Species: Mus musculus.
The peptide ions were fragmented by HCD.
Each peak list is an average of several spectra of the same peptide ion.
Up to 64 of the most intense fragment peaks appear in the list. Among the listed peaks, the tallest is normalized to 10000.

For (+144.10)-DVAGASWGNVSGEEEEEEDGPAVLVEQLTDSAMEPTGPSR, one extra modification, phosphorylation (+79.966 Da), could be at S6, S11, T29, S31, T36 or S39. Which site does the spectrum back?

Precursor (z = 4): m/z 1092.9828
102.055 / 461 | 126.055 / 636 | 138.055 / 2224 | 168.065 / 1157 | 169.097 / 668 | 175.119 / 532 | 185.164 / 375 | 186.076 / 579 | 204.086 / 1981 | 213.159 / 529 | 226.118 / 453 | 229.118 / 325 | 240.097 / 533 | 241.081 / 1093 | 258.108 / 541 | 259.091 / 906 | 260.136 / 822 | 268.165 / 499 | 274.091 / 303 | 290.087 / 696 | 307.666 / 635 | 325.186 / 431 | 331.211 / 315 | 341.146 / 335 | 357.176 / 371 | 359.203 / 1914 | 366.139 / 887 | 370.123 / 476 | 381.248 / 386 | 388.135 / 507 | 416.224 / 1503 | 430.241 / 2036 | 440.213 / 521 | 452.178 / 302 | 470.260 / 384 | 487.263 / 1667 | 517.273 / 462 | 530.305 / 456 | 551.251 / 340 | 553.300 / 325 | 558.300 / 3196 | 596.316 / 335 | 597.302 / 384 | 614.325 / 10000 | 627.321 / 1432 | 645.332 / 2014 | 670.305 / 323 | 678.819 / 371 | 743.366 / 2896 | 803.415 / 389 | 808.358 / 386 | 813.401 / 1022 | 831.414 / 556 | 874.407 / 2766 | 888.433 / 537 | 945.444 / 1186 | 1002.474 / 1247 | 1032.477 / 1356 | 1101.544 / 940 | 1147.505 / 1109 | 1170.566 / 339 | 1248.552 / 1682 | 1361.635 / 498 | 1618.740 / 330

Agreement with b6 at 645.332, b9 at 1002.474 and b10 at 1101.544 is found for S11 but not for S6. Ion evidence (y12 at 1248.552, y13 at 1361.635 and y15 at 1618.740) fits S11, not T29. The signal assigned to y11 at 1147.505, y12 at 1248.552 and y13 at 1361.635 is compatible with S11 and not with S31. The modification is located at S11, i.e. (+144.10)-DVAGASWGNVS(+79.97)GEEEEEEDGPAVLVEQLTDSAMEPTGPSR.

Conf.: 99%
Peak labels: 175.119 y1, 416.224 y4, 517.273 y5, 614.325 y6, 307.666 y6^2, 743.366 y7, 874.407 y8, 945.444 y9, 1032.477 y10, 1147.505 y11, 1248.552 y12, 1361.635 y13, 1618.740 y15, 260.136 b1, 359.203 b2, 430.241 b3, 487.263 b4, 558.300 b5, 645.332 b6, 831.414 b7, 888.433 b8, 1002.474 b9, 1101.544 b10, 596.316 y6-H2O, 597.302 y6-NH3, 627.321 b6-H2O, 813.401 b7-H2O, 1170.566 b11-H3PO4, 331.211 a2, 530.305 a5, 803.415 a7, 169.097 internal PA, 185.164 internal VL-CO, 213.159 internal VL, 226.118 internal GPA, 229.118 internal VE, 240.097 internal EQ-H2O, 241.081 internal EE-H2O, 258.108 internal EQ, 259.091 internal EE, 268.165 internal PAV, 325.186 internal GPAV, 341.146 internal DGPA, 357.176 internal VEQ, 370.123 internal EEE-H2O, 381.248 internal PAVL, 388.135 internal EEE, 440.213 internal PTGPS, 470.260 internal LVEQ, 102.055 imm. E